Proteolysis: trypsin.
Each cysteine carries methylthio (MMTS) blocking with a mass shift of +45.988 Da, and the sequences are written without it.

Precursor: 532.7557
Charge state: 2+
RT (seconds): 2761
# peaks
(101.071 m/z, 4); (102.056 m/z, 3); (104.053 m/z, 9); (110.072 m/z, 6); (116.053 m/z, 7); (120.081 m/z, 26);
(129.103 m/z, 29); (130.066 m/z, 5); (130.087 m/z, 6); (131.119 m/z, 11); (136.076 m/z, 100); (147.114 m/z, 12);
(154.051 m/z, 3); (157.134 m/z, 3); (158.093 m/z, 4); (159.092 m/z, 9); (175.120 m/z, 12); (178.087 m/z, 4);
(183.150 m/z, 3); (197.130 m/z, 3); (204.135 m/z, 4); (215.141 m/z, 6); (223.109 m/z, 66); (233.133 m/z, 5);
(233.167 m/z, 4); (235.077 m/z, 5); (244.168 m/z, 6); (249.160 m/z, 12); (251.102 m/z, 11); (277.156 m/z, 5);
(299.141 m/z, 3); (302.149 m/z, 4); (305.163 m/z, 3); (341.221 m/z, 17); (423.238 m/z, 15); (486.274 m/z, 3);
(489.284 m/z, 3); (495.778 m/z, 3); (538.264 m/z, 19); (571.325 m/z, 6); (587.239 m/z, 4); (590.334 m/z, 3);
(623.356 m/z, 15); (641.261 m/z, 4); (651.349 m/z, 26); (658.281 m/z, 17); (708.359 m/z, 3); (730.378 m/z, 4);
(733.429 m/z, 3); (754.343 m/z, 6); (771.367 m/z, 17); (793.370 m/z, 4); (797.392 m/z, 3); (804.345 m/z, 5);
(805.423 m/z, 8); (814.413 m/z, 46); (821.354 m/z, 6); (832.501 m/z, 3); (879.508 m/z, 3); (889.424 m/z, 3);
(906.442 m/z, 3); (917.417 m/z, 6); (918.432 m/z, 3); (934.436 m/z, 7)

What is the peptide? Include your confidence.
SYYLDTFR [99%]

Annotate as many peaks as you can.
{"136.076": "Y immonium", "223.109": "a2", "814.413": "y6", "120.081": "F immonium", "651.349": "y5", "538.264": "y4", "423.238": "y3", "249.160": "YL-28 internal", "175.120": "y1", "251.102": "b2", "277.156": "YL internal", "158.093": "y1-17", "305.163": "y2-17", "797.392": "y6-17"}

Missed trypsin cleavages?
No.

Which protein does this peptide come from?
Glutamyl-tRNA(Gln) amidotransferase subunit B, mitochondrial (PET112, P33893), residues 366 to 373.

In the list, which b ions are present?
b2.

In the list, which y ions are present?
y1, y3, y4, y5 and y6.